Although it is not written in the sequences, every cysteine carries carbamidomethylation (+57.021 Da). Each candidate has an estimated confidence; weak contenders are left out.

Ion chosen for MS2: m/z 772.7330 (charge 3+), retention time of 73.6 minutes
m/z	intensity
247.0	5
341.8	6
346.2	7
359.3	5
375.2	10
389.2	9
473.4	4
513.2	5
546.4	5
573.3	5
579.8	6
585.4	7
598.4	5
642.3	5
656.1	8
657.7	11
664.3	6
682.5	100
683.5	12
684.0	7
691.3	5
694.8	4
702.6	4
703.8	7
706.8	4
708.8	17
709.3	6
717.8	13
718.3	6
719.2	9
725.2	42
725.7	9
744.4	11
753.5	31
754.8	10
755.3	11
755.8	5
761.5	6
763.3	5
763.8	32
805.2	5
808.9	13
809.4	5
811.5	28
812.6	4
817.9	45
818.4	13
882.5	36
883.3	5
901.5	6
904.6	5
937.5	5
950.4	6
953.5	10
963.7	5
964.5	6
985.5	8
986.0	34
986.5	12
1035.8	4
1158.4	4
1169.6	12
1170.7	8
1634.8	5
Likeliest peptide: VGATDAGAGHLPQTSAAEPPSILR (confidence 90%)
Theoretical neutral mass: 2315.1870 Da; Precursor mass error: -4.2 ppm; Intensity explained: 52%; Backbone bonds with an ion: 7 of 23; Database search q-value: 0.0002; Protein match: Serine hydroxymethyltransferase (AB1Y20_004984, A0AB34J474); Protein positions: 20-43; Protein's organism: Prymnesium parvum; Order taken from the database: V1-A6, G7-L11, P12-S15, P20-R24
Peaks accounted for: 341.8 (y6++) | 585.4 (y5) | 664.3 (y6-H2O) | 682.5 (y6 or b15++) | 684.0 (y13++) | 708.8 (b16-H2O++) | 717.8 (b16++) | 744.4 (b17-H2O++) | 753.5 (b17++) | 808.9 (y15++ or b18-H2O++) | 811.5 (y7) | 812.6 (y7 isotope) | 817.9 (b18++) | 882.5 (y8) | 883.3 (y8 isotope) | 901.5 (y18++) | 950.4 (b11) | 953.5 (y9) | 986.0 (y20-H2O++ or y20-NH3++) | 1634.8 (b18)

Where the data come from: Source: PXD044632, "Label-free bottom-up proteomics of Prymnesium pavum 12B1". The origin of the sample is Prymnesium parvum. Experimental condition: strain: 12B1; material: lyophilized cell pellet; extract: tryptic peptides (urea/SDS lysate). The digesting enzyme was trypsin. The spectra come from Orbitrap Fusion, and fragmentation was by CID. MS2 resolution: low (0.5 m/z tolerance).